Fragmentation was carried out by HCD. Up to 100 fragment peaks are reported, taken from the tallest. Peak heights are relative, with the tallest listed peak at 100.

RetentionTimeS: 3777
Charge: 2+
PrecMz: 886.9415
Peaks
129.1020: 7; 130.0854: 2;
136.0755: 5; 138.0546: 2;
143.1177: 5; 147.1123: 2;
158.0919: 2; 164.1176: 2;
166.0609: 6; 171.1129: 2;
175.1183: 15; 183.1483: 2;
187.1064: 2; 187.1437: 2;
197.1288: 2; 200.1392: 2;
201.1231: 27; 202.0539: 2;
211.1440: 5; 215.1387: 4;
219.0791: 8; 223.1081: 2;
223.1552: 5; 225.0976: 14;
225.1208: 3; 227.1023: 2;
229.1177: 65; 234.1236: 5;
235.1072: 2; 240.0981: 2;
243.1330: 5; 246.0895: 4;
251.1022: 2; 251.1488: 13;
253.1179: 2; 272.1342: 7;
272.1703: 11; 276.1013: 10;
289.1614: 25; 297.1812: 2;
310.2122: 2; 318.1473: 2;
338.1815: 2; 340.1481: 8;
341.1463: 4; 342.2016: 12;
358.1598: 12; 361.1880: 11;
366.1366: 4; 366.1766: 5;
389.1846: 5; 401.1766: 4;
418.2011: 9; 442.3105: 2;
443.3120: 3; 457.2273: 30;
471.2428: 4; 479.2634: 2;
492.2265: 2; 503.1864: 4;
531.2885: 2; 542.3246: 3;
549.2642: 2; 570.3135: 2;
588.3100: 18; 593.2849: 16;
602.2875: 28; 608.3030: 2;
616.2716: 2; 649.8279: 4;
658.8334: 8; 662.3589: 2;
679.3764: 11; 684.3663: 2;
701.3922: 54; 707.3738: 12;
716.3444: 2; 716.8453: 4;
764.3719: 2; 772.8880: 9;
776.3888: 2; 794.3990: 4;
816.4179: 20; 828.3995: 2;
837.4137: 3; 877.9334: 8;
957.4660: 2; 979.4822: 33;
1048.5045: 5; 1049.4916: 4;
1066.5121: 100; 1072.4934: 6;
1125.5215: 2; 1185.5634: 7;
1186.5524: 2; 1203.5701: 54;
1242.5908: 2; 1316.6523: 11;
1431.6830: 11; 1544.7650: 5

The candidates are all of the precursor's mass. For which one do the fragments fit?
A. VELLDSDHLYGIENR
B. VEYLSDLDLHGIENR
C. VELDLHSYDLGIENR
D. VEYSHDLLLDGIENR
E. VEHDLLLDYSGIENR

VELDLHSYDLGIENR, listed as C. How many b and y ions match? 18 for A, 13 for B, 29 for C, 15 for D and 15 for E.

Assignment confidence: 99%
Assignments: [(175.1183, "y1+ +R"), (289.1614, "y2+ +N"), (418.2011, "y3+ +E"), (531.2885, "y4+ +I"), (588.3100, "y5+ +G"), (701.3922, "y6+ +L"), (816.4179, "y7+ +D"), (979.4822, "y8+ +Y"), (1066.5121, "y9+ +S"), (1203.5701, "y10+ +H"), (602.2875, "y10++"), (1316.6523, "y11+ +L"), (658.8334, "y11++"), (1431.6830, "y12+ +D"), (716.3444, "y12++"), (1544.7650, "y13+ +L"), (772.8880, "y13++"), (837.4137, "y14++ +E"), (229.1177, "b2+ +VE"), (342.2016, "b3+ +L"), (457.2273, "b4+ +D"), (570.3135, "b5+ +L"), (707.3738, "b6+ +H"), (794.3990, "b7+ +S"), (957.4660, "b8+ +Y"), (1072.4934, "b9+ +D"), (1185.5634, "b10+ +L"), (593.2849, "b10++"), (1242.5908, "b11+ +G"), (158.0919, "y1-NH3+"), (272.1342, "y2-NH3+"), (401.1766, "y3-NH3+"), (684.3663, "y6-NH3+"), (1048.5045, "y9-H2O+"), (1049.4916, "y9-NH3+"), (1186.5524, "y10-NH3+"), (649.8279, "y11-H2O++"), (764.3719, "y13-NH3++"), (828.3995, "y14-H2O++"), (776.3888, "b7-H2O+"), (201.1231, "a2+"), (679.3764, "a6+"), (877.9334, "precursor-H2O++"), (143.1177, "internal LG-CO"), (171.1129, "internal LG"), (215.1387, "internal EL-CO"), (223.1081, "internal SY-CO"), (223.1552, "internal LH-CO"), (225.0976, "internal HS"), (225.1208, "internal EL-H2O"), (243.1330, "internal EL"), (251.1022, "internal SY"), (251.1488, "internal LH"), (338.1815, "internal LHS"), (340.1481, "internal ELD-H2O"), (358.1598, "internal ELD"), (366.1766, "internal DLH"), (471.2428, "internal ELDL"), (479.2634, "internal LDLH"), (503.1864, "internal HSYD"), (136.0755, "immonium Y")]